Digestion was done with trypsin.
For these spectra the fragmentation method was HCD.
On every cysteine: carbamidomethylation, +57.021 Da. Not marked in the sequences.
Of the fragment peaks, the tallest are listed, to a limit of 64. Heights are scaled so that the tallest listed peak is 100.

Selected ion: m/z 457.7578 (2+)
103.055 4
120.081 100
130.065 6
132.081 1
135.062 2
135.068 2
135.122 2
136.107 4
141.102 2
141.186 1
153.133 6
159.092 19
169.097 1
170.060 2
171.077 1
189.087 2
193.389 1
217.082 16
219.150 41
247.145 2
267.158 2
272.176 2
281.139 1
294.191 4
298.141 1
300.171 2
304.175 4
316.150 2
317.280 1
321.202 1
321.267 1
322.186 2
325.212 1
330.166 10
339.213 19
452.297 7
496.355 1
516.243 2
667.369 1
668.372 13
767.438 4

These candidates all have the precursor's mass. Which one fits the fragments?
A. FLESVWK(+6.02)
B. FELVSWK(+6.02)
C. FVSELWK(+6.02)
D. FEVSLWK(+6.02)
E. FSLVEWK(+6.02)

C
Matches (b and y ions) = 3 for A, 3 for B, 6 for C, 4 for D and 3 for E.

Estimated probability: 0.99
Identified fragments:
120.08  Imm-F
135.12  y1-18
136.11  y1-17
153.13  y1
159.09  Imm-W
189.09  SE-28 internal
217.08  SE internal
219.15  a2
247.15  b2
272.18  LW-28 internal
298.14  VSE-18 internal
300.17  LW internal
316.15  VSE internal
321.20  y2-18
322.19  y2-17
330.17  SEL internal
339.21  y2
452.30  y3
516.24  SELW internal
668.37  y5
767.44  y6